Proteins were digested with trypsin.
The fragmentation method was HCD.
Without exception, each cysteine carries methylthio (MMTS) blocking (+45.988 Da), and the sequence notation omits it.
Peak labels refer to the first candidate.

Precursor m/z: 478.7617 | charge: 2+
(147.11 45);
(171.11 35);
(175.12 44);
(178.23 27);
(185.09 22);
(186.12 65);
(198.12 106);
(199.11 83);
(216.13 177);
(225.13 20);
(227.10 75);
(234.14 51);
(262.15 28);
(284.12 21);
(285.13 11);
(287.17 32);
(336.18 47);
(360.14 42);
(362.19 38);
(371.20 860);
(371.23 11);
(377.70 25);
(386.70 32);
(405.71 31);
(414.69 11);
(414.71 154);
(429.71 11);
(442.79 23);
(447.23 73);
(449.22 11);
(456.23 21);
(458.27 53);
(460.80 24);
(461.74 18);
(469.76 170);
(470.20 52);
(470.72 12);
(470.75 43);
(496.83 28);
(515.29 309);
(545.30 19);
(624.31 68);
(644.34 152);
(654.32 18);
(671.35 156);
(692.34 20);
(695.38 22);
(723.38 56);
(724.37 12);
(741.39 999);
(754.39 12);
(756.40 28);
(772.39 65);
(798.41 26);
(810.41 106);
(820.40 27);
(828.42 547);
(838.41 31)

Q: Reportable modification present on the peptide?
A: No modification to report.

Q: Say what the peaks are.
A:
175.12: y1
262.15: y2
458.27: y4
515.29: y5
644.34: y6
741.39: y7
371.20: y7++
828.42: y8
414.71: y8++
216.13: b2
723.38: y7-H2O
362.19: y7-H2O++
810.41: y8-H2O
405.71: y8-H2O++
198.12: b2-H2O
199.11: b2-NH3
469.76: prec-H2O++
185.09: int. SP
227.10: int. PE
284.12: int. PEG

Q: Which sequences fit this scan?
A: {"KSPEGPVSR": "near certain"}

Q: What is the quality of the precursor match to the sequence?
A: The calculated m/z is 478.7616, so the error is +0.2 ppm.

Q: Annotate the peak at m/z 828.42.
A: The ion y8 gives the peak at m/z 828.42; it corresponds to the last 8 residues (SPEGPVSR), charge 1+.

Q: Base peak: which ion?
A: Ion: y7. m/z: 741.39. Corresponds to the last 7 residues (PEGPVSR), charge 1+.

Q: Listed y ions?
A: y1, y2, y4, y5, y6, y7 and y8.